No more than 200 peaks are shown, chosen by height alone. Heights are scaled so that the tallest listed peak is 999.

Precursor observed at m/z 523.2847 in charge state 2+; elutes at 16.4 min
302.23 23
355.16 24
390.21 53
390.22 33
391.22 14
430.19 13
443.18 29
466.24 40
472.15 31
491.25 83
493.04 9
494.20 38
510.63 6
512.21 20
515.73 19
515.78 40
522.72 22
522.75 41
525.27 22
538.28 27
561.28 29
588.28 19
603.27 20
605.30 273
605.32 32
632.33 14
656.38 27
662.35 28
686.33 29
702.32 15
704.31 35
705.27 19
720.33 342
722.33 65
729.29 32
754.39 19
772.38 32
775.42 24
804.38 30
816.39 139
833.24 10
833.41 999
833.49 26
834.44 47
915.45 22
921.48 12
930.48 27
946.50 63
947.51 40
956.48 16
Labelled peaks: [(390.21, "y3"), (491.25, "y4"), (605.30, "y5"), (720.33, "y6"), (833.41, "y7"), (946.50, "y8"), (588.28, "y5-NH3"), (702.32, "y6-H2O"), (816.39, "y7-NH3"), (538.28, "b5-NH3"), (947.51, "y8 13C")]
Call: VIIDNTSQR (99%)
Mods: none | Mass error: -1.5 ppm | Backbone bonds with an ion: 6 of 8 | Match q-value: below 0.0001

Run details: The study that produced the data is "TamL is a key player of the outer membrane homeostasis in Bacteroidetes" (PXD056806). The sample derives from Flavobacterium johnsoniae. Experimental condition: medium: CYE medium. Proteins were subjected to digestion with trypsin. The instrument in this experiment was timsTOF Pro.